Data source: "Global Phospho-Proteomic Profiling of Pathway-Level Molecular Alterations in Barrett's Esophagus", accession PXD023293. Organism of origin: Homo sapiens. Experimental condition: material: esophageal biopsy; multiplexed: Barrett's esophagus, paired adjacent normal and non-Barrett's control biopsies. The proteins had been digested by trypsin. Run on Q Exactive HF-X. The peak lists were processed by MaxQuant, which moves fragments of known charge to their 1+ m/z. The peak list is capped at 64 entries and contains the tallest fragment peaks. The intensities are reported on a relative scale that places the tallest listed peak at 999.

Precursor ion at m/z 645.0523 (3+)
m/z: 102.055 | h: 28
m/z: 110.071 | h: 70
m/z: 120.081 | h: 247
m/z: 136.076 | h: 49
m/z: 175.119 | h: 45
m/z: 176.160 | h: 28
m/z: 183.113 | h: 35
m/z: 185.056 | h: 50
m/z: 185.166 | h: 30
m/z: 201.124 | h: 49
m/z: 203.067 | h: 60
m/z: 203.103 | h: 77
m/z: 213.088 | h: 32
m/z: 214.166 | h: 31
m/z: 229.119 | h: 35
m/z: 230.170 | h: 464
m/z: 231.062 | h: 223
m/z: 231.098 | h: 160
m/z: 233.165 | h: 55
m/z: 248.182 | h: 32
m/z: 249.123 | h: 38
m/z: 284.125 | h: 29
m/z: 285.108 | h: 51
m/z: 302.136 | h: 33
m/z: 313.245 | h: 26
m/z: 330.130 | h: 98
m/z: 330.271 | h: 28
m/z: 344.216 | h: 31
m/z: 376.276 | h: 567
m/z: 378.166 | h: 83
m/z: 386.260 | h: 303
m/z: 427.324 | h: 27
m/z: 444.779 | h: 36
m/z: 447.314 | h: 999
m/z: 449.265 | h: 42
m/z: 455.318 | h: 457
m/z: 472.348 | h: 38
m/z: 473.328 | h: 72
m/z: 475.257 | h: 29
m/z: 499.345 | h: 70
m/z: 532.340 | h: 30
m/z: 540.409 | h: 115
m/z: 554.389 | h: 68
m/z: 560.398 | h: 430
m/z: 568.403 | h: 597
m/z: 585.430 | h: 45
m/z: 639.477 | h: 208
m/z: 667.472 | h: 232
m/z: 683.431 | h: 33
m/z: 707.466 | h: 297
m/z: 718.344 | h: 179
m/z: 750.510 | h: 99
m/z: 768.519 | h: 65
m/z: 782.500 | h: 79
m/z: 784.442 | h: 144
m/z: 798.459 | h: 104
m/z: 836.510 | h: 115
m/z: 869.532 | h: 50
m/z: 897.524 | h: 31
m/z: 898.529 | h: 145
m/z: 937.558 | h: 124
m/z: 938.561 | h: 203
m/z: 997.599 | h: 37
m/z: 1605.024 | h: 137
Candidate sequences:
#1 DDVPK(+229.16)LVTEFLAK(+229.16): secure
Calculated mass: 1932.1338 Da; Precursor error: +0.7 ppm; Matched intensity: 69%; Protein: All-trans-retinol dehydrogenase [NAD(+)] ADH7 (ADH7, P40394); Residues: 338-350; Organism: Homo sapiens; Order not fixed by the main ion series: P4-K5
Peak identities: [(376.28, "y1"), (447.31, "y2"), (560.40, "y3"), (707.47, "y4"), (836.51, "y5"), (937.56, "y6"), (231.06, "b2"), (330.13, "b3"), (784.44, "b5"), (897.52, "b6"), (449.27, "b6++"), (203.07, "a2"), (302.14, "a3"), (869.53, "a6"), (183.11, "internal VT-H2O"), (201.12, "internal VT"), (203.10, "internal TE-CO"), (213.09, "internal TE-H2O"), (231.10, "internal TE"), (378.17, "internal TEF"), (427.32, "internal PK(+229.16)-CO"), (455.32, "internal PK(+229.16)"), (554.39, "internal VPK(+229.16)"), (568.40, "internal PK(+229.16)L"), (667.47, "internal VPK(+229.16)L"), (768.52, "internal PK(+229.16)LVT"), (102.06, "E immonium"), (120.08, "F immonium"), (230.17, "intact tag")]